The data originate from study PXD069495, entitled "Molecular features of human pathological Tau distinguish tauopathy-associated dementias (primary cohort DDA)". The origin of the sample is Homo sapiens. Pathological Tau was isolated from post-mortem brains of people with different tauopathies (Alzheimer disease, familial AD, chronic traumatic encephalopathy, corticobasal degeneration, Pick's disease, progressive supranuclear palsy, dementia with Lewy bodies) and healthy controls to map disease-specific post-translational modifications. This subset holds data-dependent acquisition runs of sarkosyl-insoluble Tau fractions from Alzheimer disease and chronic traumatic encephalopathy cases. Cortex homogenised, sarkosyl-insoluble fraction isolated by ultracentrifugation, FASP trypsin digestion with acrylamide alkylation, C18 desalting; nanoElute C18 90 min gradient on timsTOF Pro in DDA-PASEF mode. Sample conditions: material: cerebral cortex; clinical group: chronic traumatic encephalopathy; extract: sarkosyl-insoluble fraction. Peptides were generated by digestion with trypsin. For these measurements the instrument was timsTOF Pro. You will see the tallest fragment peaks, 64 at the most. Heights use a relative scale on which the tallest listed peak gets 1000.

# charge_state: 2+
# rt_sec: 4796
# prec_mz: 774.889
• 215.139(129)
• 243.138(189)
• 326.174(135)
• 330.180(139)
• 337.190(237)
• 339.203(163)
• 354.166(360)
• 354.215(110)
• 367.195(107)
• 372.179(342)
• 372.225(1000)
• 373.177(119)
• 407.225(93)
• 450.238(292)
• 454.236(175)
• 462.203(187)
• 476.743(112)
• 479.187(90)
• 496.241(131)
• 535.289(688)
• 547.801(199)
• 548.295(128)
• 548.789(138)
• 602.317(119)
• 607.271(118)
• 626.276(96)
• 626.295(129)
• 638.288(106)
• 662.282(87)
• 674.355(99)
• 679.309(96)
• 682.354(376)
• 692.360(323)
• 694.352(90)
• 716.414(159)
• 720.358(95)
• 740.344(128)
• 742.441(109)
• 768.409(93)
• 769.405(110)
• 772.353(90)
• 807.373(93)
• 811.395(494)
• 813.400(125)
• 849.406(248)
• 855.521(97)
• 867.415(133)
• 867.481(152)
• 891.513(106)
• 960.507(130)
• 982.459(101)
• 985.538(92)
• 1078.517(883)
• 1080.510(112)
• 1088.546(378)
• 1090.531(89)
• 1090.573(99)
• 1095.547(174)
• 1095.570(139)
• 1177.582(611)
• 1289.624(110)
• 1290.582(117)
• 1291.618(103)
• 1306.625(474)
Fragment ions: 372.23 -> y3 +PQK, 535.29 -> y4 +Y, 682.35 -> y5 +F, 811.40 -> y6 +E, 1078.52 -> y9 +N[Ammonia-loss]GI, 1177.58 -> y10 +V, 1306.63 -> y11 +E, 243.14 -> b2 +EL, 372.18 -> b3 +E, 867.42 -> b8, 354.22 -> y3-H2O, 454.24 -> y7-NH3²⁺, 1289.62 -> y11-NH3, 354.17 -> b3-H2O, 607.27 -> b6-H2O, 720.36 -> b7-H2O, 849.41 -> b8-H2O, 215.14 -> a2, 367.20 -> int(VN[Ammonia-loss]GI)
Candidate: ELEVN[Ammonia-loss]GIEFYPQK
Estimated confidence: moderate
Neutral mass: 1547.763 Da